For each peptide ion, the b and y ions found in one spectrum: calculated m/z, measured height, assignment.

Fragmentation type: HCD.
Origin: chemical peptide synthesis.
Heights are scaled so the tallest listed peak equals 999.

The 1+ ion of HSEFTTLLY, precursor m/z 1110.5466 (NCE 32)
(225.098 999) "b2"
(295.165 30) "y2"
(354.141 539) "b3"
(501.209 579) "b4"
(602.257 260) "b5"
(703.305 400) "b6"
(816.389 559) "b7"
(929.473 240) "b8"

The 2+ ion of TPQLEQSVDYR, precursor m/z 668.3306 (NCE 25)
(199.108 182) "b2"
(327.166 182) "b3"
(338.182 999) "y2"
(440.250 272) "b4"
(453.209 182) "y3"
(552.278 91) "y4"
(569.293 545) "b5"
(617.807 999) "y10++"
(639.310 363) "y5"
(697.352 91) "b6"
(767.368 454) "y6"
(896.411 818) "y7"
(998.479 545) "b9"
(1009.495 636) "y8"
(1137.553 363) "y9"

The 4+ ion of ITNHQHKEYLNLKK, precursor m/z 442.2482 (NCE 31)
(147.113 559) "y1"
(194.650 40) "y3++"
(215.139 180) "b2"
(275.208 270) "y2"
(388.292 180) "y3"
(454.266 50) "y7++"
(479.937 80) "y11+++"
(494.752 70) "b8++"
(502.335 390) "y4"
(517.951 639) "y12+++"
(551.634 999) "y13+++"
(576.283 160) "b9++"
(615.419 240) "y5"
(632.825 70) "b10++"
(689.847 130) "b11++"
(778.482 250) "y6"
(907.525 100) "y7"

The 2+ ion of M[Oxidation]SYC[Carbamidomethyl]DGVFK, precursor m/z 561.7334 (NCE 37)
(147.113 500) "y1"
(235.075 240) "b2"
(294.181 999) "y2"
(363.168 50) "y6++"
(393.250 90) "y3"
(398.138 100) "b3"
(444.700 20) "y7++"
(450.271 509) "y4"
(565.298 390) "y5"
(725.329 679) "y6"
(888.392 320) "y7"
(975.424 180) "y8"

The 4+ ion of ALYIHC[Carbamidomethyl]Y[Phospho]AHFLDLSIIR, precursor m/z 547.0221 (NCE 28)
(175.119 50) "y1"
(185.128 110) "b2"
(288.203 160) "y2"
(348.192 50) "b3"
(401.287 130) "y3"
(488.319 230) "y4"
(557.324 40) "y9++"
(575.604 470) "y13+++"
(601.403 110) "y5"
(605.249 60) "b9++"
(613.299 200) "y14+++"
(667.653 999) "y15+++"
(705.348 180) "y16+++"
(716.430 190) "y6"
(792.839 280) "b12++"
(794.373 240) "y12++"
(829.514 120) "y7"
(849.381 40) "b13++"
(862.903 180) "y13++"
(976.583 60) "y8"

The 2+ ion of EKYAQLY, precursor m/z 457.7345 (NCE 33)
(182.081 999) "y1"
(258.145 70) "b2"
(295.165 160) "y2"
(421.208 70) "b3"
(492.245 50) "b4"
(620.304 110) "b5"
(733.388 50) "b6"

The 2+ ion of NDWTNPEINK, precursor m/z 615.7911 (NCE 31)
(147.113 150) "y1"
(230.077 490) "b2"
(261.156 330) "y2"
(374.240 220) "y3"
(416.156 340) "b3"
(501.256 20) "y8++"
(503.282 50) "y4"
(517.204 70) "b4"
(600.335 999) "y5"
(631.247 20) "b5"
(714.378 420) "y6"
(815.426 809) "y7"
(1001.505 360) "y8"
(1116.532 30) "y9"